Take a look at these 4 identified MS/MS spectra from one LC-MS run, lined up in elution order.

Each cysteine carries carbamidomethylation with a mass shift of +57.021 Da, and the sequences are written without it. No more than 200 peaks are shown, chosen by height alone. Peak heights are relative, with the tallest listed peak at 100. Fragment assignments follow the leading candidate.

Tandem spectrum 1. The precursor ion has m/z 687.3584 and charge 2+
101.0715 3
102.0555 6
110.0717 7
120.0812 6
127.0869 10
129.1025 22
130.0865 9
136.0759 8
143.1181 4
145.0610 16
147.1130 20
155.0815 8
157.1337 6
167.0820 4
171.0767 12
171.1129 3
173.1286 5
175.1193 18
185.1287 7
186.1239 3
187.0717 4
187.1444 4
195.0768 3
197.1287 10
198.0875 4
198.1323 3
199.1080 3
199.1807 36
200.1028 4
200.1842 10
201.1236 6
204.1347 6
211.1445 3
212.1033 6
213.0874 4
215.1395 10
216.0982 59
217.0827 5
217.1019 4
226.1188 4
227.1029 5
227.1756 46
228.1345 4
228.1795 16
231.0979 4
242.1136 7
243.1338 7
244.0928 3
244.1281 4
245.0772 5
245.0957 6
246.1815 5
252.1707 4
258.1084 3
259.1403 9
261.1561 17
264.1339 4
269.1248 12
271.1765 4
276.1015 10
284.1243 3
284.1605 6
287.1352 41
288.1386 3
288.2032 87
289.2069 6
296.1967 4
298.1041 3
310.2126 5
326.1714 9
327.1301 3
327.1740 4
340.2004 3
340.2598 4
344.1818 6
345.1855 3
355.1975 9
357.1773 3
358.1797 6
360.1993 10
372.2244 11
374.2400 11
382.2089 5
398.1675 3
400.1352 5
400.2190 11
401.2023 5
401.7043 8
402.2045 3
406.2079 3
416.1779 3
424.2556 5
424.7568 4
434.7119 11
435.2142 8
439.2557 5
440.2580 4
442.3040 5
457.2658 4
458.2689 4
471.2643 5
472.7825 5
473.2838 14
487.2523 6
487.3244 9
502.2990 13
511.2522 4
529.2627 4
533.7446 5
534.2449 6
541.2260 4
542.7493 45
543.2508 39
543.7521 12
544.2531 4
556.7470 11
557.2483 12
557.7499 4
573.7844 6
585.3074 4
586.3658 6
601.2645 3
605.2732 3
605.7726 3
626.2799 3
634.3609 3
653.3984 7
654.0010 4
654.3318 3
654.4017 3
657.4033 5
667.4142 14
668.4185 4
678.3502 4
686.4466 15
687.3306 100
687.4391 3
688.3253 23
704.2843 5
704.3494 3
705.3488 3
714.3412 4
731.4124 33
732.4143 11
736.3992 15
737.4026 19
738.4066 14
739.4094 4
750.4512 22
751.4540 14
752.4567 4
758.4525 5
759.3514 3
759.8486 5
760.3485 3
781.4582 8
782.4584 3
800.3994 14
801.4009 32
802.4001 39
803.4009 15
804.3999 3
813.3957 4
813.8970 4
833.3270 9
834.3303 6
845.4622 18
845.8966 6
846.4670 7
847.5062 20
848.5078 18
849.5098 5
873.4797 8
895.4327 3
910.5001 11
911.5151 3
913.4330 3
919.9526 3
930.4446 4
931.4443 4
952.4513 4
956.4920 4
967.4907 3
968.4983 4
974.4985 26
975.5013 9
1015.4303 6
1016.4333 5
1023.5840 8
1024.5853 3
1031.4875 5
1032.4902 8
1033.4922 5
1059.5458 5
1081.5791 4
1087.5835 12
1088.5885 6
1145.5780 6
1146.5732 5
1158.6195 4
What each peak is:
mz,ion
147.1130,y1 +K
261.1561,y2 +N
374.2400,y3 +L
487.3244,y4 +L
634.3609,y5 +M[Oxidation]
731.4124,y6 +P
845.4622,y7 +N
974.4985,y8 +E
1087.5835,y9 +L
1158.6195,y10 +A
145.0610,b2 +SG
216.0982,b3 +A
287.1352,b4 +A
400.2190,b5 +L
529.2627,b6 +E
129.1025,y1-18
130.0865,y1-17
244.1281,y2-17
667.4142,y6-64
781.4582,y7-64
910.5001,y8-64
956.4920,y8-18
1023.5840,y9-64
198.0875,b3-18
269.1248,b4-18
382.2089,b5-18
511.2522,b6-18
626.2799,b7-17
259.1403,a4
372.2244,a5
678.3502,precursor-18(2+)
200.1028,GAA internal
357.1773,LEN internal
358.1797,PM[Oxidation]L internal
471.2643,PM[Oxidation]LL internal
585.3074,PM[Oxidation]LLN internal
102.0555,imm(E)
217.1019,b3 M+1
288.1386,b4 M+1
668.4185,y6-64 M+1
732.4143,y6 M+1
782.4584,y7-64 M+1
846.4670,y7 M+1
975.5013,y8 M+1
1024.5853,y9-64 M+1
1088.5885,y9 M+1
Peptide call: SGAALENPM[Oxidation]LLNK
Confidence: confident
Modifications: oxidation on M9
Precursor mass error: +0.1 ppm
Protein match: Ubiquitin-like modifier-activating enzyme ATG7 (Atg7, Q9D906)
Location: 114-126
Species: Mus musculus

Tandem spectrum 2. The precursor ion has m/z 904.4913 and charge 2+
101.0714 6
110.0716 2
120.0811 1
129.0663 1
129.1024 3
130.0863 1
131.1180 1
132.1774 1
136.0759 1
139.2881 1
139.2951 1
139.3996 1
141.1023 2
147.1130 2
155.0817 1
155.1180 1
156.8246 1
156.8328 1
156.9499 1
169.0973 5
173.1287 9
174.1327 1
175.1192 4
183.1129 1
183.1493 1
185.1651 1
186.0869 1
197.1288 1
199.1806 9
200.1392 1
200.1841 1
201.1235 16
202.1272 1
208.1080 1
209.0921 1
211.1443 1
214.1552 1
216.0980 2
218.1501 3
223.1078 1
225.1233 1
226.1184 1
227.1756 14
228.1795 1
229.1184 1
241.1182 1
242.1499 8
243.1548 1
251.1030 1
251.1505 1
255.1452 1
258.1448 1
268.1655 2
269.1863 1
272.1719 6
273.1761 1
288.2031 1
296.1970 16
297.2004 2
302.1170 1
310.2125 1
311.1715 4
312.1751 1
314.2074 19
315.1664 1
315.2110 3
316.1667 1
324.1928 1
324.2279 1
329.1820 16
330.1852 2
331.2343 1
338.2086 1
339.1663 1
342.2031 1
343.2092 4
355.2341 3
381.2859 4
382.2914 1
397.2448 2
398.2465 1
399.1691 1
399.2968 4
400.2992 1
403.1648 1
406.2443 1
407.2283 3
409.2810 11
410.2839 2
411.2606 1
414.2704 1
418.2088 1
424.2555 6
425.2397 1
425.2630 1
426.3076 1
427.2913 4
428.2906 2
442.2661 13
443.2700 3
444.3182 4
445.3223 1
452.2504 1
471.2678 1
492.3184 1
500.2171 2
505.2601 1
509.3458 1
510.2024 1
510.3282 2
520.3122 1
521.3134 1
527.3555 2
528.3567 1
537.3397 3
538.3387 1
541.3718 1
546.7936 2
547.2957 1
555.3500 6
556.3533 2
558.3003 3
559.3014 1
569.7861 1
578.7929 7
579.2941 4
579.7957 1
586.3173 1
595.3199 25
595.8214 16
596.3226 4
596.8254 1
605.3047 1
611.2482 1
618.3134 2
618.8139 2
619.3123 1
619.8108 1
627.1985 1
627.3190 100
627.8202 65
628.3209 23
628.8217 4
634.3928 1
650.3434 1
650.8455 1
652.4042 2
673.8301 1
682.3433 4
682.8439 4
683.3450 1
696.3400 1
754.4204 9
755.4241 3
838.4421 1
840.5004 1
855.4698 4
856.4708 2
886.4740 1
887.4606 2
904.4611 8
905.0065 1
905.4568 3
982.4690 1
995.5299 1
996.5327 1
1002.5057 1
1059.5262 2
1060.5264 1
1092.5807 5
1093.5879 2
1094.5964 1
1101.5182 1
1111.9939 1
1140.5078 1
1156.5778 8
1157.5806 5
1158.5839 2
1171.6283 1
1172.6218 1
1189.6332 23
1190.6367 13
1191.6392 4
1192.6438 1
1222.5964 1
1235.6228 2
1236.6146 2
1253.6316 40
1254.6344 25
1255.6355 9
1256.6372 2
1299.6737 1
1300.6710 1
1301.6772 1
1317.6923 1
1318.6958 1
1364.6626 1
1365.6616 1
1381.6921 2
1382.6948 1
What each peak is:
mz,ion
175.1192,y1 +R
272.1719,y2 +P
343.2092,y3 +A
471.2678,y4 +Q
558.3003,y5 +S
754.4204,y7 +PV
855.4698,y8 +T
1002.5057,y9 +M[Oxidation]
1059.5262,y10 +G
1156.5778,y11 +P
578.7929,y11(2+)
1253.6316,y12 +P
627.3190,y12(2+)
1381.6921,y13 +Q
227.1756,b2 +LL
314.2074,b3 +S
427.2913,b4 +L
555.3500,b5 +Q
652.4042,b6 +P
255.1452,y2-17
838.4421,y8-17
995.5299,y10-64
1092.5807,y11-64
546.7936,y11-64(2+)
569.7861,y11-18(2+)
1189.6332,y12-64
1235.6228,y12-18
1236.6146,y12-17
595.3199,y12-64(2+)
618.3134,y12-18(2+)
1317.6923,y13-64
1364.6626,y13-17
682.3433,y13-18(2+)
296.1970,b3-18
409.2810,b4-18
537.3397,b5-18
634.3928,b6-18
199.1806,a2
399.2968,a4
527.3555,a5
141.1023,AP-28 internal
155.0817,PG internal
169.0973,AP internal
173.1287,LS-28 internal
183.1129,LS-18 internal
197.1288,PV internal
201.1235,LS internal
214.1552,LQ-28 internal
216.0980,SQ internal
226.1184,QP internal
242.1499,LQ internal
302.1170,PGM[Oxidation] internal
311.1715,SLQ-18 internal
315.1664,VSQ internal
329.1820,SLQ internal
399.1691,PPGM[Oxidation] internal
403.1648,PGM[Oxidation]T internal
442.2661,LSLQ internal
500.2171,PPGM[Oxidation]T internal
101.0714,imm(Q)
174.1327,LS-28 internal M+1
200.1841,a2 M+1
202.1272,LS internal M+1
228.1795,b2 M+1
243.1548,LQ internal M+1
273.1761,y2 M+1
297.2004,b3-18 M+1
312.1751,SLQ-18 internal M+1
315.2110,b3 M+1
330.1852,SLQ internal M+1
400.2992,a4 M+1
410.2839,b4-18 M+1
428.2906,b4 M+1
443.2700,LSLQ internal M+1
528.3567,a5 M+1
538.3387,b5-18 M+1
547.2957,y11-64(2+) M+1
556.3533,b5 M+1
559.3014,y5 M+1
579.2941,y11(2+) M+1
579.7957,y11(2+) M+2
595.8214,y12-64(2+) M+1
596.3226,y12-64(2+) M+2
596.8254,y12-64(2+) M+3
618.8139,y12-18(2+) M+1
619.3123,y12-18(2+) M+2
619.8108,y12-18(2+) M+3
627.8202,y12(2+) M+1
628.3209,y12(2+) M+2
628.8217,y12(2+) M+3
682.8439,y13-18(2+) M+1
683.3450,y13-18(2+) M+2
755.4241,y7 M+1
856.4708,y8 M+1
996.5327,y10-64 M+1
1060.5264,y10 M+1
1093.5879,y11-64 M+1
1094.5964,y11-64 M+2
1157.5806,y11 M+1
1158.5839,y11 M+2
1190.6367,y12-64 M+1
1191.6392,y12-64 M+2
1192.6438,y12-64 M+3
1254.6344,y12 M+1
1255.6355,y12 M+2
1256.6372,y12 M+3
1318.6958,y13-64 M+1
1365.6616,y13-17 M+1
1382.6948,y13 M+1
Peptide call: LLSLQPPGM[Oxidation]TPVSQAPR
Confidence: confident
Modifications: oxidation on M9
Precursor mass error: +1.0 ppm
Protein match: Coronin-7 (Coro7, Q9D2V7)
Location: 851-867
Species: Mus musculus

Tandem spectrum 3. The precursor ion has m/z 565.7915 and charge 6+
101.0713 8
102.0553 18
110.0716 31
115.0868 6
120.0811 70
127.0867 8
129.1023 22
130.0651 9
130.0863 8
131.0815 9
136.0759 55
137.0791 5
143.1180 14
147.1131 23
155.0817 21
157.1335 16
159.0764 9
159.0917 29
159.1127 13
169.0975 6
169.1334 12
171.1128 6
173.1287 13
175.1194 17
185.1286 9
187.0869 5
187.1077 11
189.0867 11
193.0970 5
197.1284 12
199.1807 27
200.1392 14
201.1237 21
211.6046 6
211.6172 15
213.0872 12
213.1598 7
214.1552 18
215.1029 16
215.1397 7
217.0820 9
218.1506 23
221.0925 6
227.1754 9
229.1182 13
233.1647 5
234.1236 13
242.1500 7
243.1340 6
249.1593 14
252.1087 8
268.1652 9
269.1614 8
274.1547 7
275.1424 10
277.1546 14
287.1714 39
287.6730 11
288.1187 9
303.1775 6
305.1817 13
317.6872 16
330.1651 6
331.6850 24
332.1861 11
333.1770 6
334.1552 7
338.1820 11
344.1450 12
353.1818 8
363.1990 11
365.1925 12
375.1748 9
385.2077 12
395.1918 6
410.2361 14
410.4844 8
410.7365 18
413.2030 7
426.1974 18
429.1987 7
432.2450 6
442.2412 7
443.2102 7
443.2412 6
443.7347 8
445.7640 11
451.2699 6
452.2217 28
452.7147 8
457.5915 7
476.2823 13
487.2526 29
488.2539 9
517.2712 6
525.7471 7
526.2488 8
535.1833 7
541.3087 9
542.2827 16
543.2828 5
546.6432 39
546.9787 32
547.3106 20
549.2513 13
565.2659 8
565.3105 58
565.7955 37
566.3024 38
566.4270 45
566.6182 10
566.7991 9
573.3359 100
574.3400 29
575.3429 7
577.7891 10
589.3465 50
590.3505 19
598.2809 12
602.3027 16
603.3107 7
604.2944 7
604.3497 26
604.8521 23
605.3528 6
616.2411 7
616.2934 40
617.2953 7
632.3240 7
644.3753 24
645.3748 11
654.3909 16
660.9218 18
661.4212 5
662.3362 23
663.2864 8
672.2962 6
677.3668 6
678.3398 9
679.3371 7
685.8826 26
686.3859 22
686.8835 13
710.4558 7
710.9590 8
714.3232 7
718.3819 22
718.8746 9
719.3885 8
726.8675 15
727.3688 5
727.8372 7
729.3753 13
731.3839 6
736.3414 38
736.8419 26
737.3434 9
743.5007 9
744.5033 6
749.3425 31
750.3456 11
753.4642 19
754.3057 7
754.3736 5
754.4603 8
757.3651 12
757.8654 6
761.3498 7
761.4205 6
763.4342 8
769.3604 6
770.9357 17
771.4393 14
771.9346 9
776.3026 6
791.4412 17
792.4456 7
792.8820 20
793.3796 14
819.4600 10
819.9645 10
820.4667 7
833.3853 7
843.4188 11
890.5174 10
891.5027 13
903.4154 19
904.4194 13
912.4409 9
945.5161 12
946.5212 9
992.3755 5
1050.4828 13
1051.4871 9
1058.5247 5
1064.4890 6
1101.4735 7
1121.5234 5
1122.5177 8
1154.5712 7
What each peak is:
mz,ion
147.1131,y1 +K
218.1506,y2 +A
305.1817,y3 +S
442.2412,y4 +H
541.3087,y5 +V
654.3909,y6 +I
753.4642,y7 +V
890.5174,y8 +H
445.7640,y8(2+)
604.3497,y11(2+) +GFL
685.8826,y12(2+) +Y
457.5915,y12(3+)
770.9357,y14(2+) +GL
819.4600,y15(2+) +P
546.6432,y15(3+)
843.4188,y23(3+)
201.1237,b2 +TV
338.1820,b3 +H
452.2217,b4 +N
331.6850,b6(2+) +IP
833.3853,b15(2+)
129.1023,y1-18
130.0863,y1-17
200.1392,y2-18
287.1714,y3-18
677.3668,y12-17(2+)
274.1547,b5-18(2+)
173.1287,a2
565.7955,precursor(6+)
268.1652,PGL internal
365.1925,HNI internal
385.2077,PVTS internal
488.2539,PGLYG internal
102.0553,imm(E)
110.0716,imm(H)
120.0811,imm(F)
136.0759,imm(Y)
137.0791,imm(Y) M+1
332.1861,b6(2+) M+1
546.9787,y15(3+) M+1
547.3106,y15(3+) M+2
604.8521,y11(2+) M+1
605.3528,y11(2+) M+2
686.3859,y12(2+) M+1
686.8835,y12(2+) M+2
771.4393,y14(2+) M+1
771.9346,y14(2+) M+2
819.9645,y15(2+) M+1
820.4667,y15(2+) M+2
Peptide call: TVHNIPVTSNKDDDESPGLYGFLHVIVHSAK
Confidence: confident
Modifications: none
Precursor mass error: +0.1 ppm
Protein match: Active breakpoint cluster region-related protein (Abr, Q5SSL4)
Location: 484-514
Species: Mus musculus

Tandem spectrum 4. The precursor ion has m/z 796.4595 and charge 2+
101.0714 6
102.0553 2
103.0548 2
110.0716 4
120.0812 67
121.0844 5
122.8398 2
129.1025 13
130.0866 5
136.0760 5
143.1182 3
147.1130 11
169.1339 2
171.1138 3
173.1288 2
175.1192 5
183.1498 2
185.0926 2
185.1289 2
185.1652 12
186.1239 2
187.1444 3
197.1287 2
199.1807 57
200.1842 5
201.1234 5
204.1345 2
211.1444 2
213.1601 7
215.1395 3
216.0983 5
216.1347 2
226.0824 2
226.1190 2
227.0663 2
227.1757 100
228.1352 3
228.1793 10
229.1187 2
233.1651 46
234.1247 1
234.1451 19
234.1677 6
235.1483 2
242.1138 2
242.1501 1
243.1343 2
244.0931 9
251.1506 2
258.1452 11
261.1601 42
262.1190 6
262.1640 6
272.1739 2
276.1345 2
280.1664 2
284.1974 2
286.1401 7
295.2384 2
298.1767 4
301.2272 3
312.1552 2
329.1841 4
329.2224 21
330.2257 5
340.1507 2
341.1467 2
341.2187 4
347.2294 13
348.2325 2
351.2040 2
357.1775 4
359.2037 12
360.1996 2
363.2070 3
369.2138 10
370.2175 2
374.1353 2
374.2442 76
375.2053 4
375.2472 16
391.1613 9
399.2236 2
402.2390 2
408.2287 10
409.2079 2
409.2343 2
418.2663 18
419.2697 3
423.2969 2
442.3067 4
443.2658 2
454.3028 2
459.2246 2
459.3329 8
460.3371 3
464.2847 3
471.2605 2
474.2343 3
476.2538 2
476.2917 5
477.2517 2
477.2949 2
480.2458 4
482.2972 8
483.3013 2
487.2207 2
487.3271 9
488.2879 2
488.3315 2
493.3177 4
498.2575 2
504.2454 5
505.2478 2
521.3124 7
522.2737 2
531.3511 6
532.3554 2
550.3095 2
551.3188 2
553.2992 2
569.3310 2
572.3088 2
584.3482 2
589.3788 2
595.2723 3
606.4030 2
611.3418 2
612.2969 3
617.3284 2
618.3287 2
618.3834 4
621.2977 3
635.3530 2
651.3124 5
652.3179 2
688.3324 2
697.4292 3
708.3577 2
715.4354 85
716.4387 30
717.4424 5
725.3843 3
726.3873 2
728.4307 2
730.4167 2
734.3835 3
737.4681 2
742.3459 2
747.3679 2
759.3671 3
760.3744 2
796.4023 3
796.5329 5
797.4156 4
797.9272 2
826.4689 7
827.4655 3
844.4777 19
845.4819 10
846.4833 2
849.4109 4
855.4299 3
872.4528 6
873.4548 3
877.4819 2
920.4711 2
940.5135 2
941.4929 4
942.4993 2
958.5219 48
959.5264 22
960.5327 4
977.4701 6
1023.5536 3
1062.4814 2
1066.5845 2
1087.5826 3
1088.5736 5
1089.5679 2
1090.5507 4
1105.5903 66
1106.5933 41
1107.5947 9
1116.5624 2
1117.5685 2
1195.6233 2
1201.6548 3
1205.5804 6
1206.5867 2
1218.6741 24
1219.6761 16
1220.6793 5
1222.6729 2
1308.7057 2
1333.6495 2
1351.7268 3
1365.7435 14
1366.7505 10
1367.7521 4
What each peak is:
mz,ion
147.1130,y1 +K
234.1451,y2 +S
347.2294,y3 +L
418.2663,y4 +A
531.3511,y5 +L
618.3834,y6 +S
715.4354,y7 +P
844.4777,y8 +E
958.5219,y9 +N
1105.5903,y10 +F
553.2992,y10(2+)
1218.6741,y11 +L
1365.7435,y12 +F
227.1757,b2 +LL
374.2442,b3 +F
487.3271,b4 +L
877.4819,b7 +FNE
129.1025,y1-18
130.0866,y1-17
216.1347,y2-18
329.2224,y3-18
697.4292,y7-18
826.4689,y8-18
940.5135,y9-18
941.4929,y9-17
1087.5826,y10-18
1088.5736,y10-17
1201.6548,y11-17
199.1807,a2
459.3329,a4
173.1288,SL-28 internal
185.0926,PS internal
185.1289,LA internal
201.1234,SL internal
216.0983,NE-28 internal
226.0824,NE-18 internal
233.1651,LF-28 internal
234.1247,FN-28 internal
244.0931,NE internal
261.1601,LF internal
262.1190,FN internal
280.1664,PSL-18 internal
298.1767,PSL internal
341.1467,NEP internal
369.2138,PSLA internal
375.2053,LFN internal
391.1613,FNE internal
408.2287,FLF internal
482.2972,PSLAL internal
504.2454,LFNE internal
521.3124,LFLF internal
522.2737,FLFN internal
569.3310,PSLALS internal
102.0553,imm(E)
120.0812,imm(F)
121.0844,imm(F) M+1
200.1842,a2 M+1
228.1793,b2 M+1
234.1677,LF-28 internal M+1
235.1483,y2 M+1
262.1640,LF internal M+1
330.2257,y3-18 M+1
348.2325,y3 M+1
370.2175,PSLA internal M+1
375.2472,b3 M+1
409.2343,FLF internal M+1
419.2697,y4 M+1
460.3371,a4 M+1
483.3013,PSLAL internal M+1
488.3315,b4 M+1
505.2478,LFNE internal M+1
532.3554,y5 M+1
716.4387,y7 M+1
717.4424,y7 M+2
827.4655,y8-18 M+1
845.4819,y8 M+1
846.4833,y8 M+2
942.4993,y9-17 M+1
959.5264,y9 M+1
960.5327,y9 M+2
1089.5679,y10-17 M+1
1106.5933,y10 M+1
1107.5947,y10 M+2
1219.6761,y11 M+1
1220.6793,y11 M+2
1366.7505,y12 M+1
1367.7521,y12 M+2
Peptide call: LLFLFNEPSLALSK
Confidence: confident
Modifications: none
Precursor mass error: +1.5 ppm
Protein match: WD repeat- and FYVE domain-containing protein 4 (Wdfy4, E9Q2M9)
Location: 1506-1519
Species: Mus musculus

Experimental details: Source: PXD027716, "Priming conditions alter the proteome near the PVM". Sample from Mus musculus. Recorded for this sample: strain: T. gondii ME49 expressing GFP and luciferase; material: bone marrow-derived dendritic cells; treatment: Toxoplasma gondii infection; time: 2 h post-infection. Digestion protease: trypsin. MS/MS on Q Exactive HF, fragmentation by HCD.